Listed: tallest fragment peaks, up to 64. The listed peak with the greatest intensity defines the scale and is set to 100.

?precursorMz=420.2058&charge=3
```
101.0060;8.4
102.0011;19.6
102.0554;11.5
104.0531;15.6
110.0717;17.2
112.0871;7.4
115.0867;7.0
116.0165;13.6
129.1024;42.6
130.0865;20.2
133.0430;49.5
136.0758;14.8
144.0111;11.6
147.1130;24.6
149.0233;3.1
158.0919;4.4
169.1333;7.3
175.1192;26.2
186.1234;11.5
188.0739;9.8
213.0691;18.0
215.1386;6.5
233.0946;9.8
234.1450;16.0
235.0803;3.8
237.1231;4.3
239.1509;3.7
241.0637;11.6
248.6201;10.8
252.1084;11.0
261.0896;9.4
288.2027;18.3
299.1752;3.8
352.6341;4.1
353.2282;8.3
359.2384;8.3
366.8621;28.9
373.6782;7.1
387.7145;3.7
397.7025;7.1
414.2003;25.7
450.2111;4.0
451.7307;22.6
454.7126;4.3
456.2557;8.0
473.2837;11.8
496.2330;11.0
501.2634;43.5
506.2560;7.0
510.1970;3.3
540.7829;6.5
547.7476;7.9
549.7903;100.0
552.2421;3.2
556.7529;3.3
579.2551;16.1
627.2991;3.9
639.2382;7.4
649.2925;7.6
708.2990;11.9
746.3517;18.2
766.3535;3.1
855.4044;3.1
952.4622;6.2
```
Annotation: y1 +K (147.11), y2 +S (234.15), y5 +SC(cam)A (552.24), y6 +P (649.29), y7 +P (746.35), y7²⁺ (373.68), y8²⁺ +R (451.73), y9²⁺ +V (501.26), y10²⁺ +P (549.79), y10³⁺ (366.86), b7²⁺ (397.70), b10²⁺ +C(cam)AS (556.75), y1-H2O (129.10), y1-NH3 (130.09), y10-H2O²⁺ (540.78), b4-NH3 (496.23), b4-NH3²⁺ (248.62), b10-H2O²⁺ (547.75), a1 (133.04), p-H2O³⁺ (414.20), int PVR (353.23), Imm-R-NH3 (112.09)
Putative peptide: C(cam)PVRPPSC(cam)ASK
Confidence in the match: 0.99
Other possibilities: nothing close
PTMs: carbamidomethylation on C1 and carbamidomethylation on C8
Elemental formula: C51H87N17O16S2
Error: -0.2 ppm
Explained intensity: 55%
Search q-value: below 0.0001
Taxon: Homo sapiens
Residues the ladder does not order: C8-A9

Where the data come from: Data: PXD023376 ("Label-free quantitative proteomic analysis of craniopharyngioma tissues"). The biological source of the sample is Homo sapiens. Frozen tumor tissue digested with trypsin; label-free nanoLC-MS/MS on Ultimate 3000 RSLC with EASY-Spray C18 50 cm column coupled to Q Exactive Plus, data-dependent top-15 HCD acquisition. Conditions of this sample: material: tumor tissue; clinical group: adamantinomatous craniopharyngioma. Proteins were subjected to digestion with trypsin. The peptide ions were fragmented by HCD; the mass spectrometer was Q Exactive Plus.